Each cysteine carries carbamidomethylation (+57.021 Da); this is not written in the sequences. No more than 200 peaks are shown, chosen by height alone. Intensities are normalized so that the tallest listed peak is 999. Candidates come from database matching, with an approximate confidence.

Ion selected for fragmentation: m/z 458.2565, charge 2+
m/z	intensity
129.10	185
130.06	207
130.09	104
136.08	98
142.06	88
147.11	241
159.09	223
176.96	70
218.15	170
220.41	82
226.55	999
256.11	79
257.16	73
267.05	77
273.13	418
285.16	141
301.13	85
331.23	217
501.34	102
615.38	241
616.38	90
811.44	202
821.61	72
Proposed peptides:
- NWNGILAK, high
Chemical formula: C42H66N12O11; Calculated monoisotopic mass: 914.4974 Da; Explained intensity: 52%; Backbone bonds with an ion: 5 of 7; Protein: Amino acid/amide ABC transporter substrate-binding protein, HAAT family (Ferpe_0633, H9UB69); Location: 345-352; Organism: Fervidobacterium pennivorans; Observed mass: 914.498 Da; Residues the ladder does not order: N1-W2, G4-I5
Peak annotations: [(129.10, "y(1)-H2O"), (130.09, "y(1)-NH3"), (147.11, "y(1)"), (159.09, "immonium W"), (218.15, "y(2)"), (273.13, "a(2)"), (285.16, "NGI internal"), (301.13, "b(2)"), (331.23, "y(3)"), (501.34, "y(5)"), (615.38, "y(6)"), (616.38, "y(6) isotope")]

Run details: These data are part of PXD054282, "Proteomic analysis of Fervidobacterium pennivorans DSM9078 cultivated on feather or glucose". Biological source: Fervidobacterium pennivorans DSM 9078. Proteolysis was carried out with trypsin. The spectra were recorded on Orbitrap Exploris 480.